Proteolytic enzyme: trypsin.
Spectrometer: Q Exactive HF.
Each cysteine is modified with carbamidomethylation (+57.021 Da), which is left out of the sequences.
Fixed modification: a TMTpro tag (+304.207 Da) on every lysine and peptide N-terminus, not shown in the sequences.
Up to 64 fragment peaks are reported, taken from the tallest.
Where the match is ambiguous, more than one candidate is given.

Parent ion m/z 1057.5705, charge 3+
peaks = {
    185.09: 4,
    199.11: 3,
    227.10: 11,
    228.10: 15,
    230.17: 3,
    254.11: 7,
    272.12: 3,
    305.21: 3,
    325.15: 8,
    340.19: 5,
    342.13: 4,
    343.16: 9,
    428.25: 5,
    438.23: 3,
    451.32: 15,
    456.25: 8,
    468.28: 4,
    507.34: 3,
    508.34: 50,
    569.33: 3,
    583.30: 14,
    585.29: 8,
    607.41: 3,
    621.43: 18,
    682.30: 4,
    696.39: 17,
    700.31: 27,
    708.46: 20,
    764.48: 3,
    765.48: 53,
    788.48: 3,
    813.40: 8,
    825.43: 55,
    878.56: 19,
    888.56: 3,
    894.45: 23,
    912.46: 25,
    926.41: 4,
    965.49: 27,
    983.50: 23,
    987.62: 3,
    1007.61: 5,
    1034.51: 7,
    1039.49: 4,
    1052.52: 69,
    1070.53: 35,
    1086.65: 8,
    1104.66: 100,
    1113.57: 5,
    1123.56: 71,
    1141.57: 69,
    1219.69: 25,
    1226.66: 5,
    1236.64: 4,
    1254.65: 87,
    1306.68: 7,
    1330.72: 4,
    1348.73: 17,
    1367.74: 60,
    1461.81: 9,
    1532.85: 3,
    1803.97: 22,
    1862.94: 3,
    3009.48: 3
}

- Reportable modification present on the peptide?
  No, none to report.

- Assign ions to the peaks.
  y1 451.32; y2 508.34; y3 621.43; y4 708.46; y5 765.48; y6 878.56; y7 1007.61; y8 1104.66; y9 1219.69; y10 1348.73; y11 1461.81; y12 1532.85; y15 1803.97; b1 468.28; b2 583.30; b3 696.39; b4 825.43; b5 912.46; b6 983.50; b7 1070.53; b8 1141.57; b9 1254.65; b10 1367.74; y8-18 1086.65; y10-18 1330.72; b5-18 894.45; b6-18 965.49; b7-18 1052.52; b8-18 1123.56; b9-18 1236.64; a8 1113.57; a9 1226.66; PS internal 185.09; PE-28 internal 199.11; PE internal 227.10; PSS-18 internal 254.11; PSS internal 272.12; PEL internal 340.19; EDP internal 342.13; PSSA internal 343.16; PSSAL internal 456.25; PSSALE internal 585.29; tag ion 305.21

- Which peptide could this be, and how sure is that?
  YDLESASAILPSSALEDPELGSLGK - 99%

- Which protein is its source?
  Rab11 family-interacting protein 5 (Rab11fip5, A0A0G2K1W1), residues 203 to 227.